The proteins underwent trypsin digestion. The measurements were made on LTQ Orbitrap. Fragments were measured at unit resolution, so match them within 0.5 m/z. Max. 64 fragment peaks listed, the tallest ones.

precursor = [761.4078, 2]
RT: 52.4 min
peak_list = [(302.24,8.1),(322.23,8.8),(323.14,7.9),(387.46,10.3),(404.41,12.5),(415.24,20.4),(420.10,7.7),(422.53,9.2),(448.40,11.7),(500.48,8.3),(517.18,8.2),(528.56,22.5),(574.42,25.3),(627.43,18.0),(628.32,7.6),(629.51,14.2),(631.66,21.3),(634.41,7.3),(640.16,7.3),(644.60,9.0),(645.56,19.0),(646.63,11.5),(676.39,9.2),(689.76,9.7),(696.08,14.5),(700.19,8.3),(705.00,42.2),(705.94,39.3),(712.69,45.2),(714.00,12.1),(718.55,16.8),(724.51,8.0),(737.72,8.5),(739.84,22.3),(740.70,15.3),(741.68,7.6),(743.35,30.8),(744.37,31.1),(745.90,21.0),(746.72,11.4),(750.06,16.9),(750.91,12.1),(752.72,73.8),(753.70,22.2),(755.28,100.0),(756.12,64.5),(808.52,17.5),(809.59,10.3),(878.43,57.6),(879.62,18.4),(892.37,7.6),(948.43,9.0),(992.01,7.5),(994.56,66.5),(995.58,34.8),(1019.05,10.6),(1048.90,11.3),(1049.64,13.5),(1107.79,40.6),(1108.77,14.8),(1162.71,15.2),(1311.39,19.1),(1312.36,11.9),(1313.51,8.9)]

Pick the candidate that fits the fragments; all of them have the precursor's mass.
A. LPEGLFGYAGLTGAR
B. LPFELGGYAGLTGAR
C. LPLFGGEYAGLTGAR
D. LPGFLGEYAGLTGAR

Option D: LPGFLGEYAGLTGAR.

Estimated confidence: confident
Marked peaks: 387.46 = a4 or y4-NH3, 404.41 = y4, 415.24 = b4, 500.48 = a5 or y5-NH3, 517.18 = y5, 528.56 = b5, 574.42 = y6, 627.43 = y7-H2O, 645.56 = y7, 705.00 = y14 2+, 752.72 = precursor-H2O 2+, 808.52 = y8, 809.59 = y8 13C, 948.43 = b9, 994.56 = y10, 995.58 = y10 13C, 1107.79 = y11, 1108.77 = y11 13C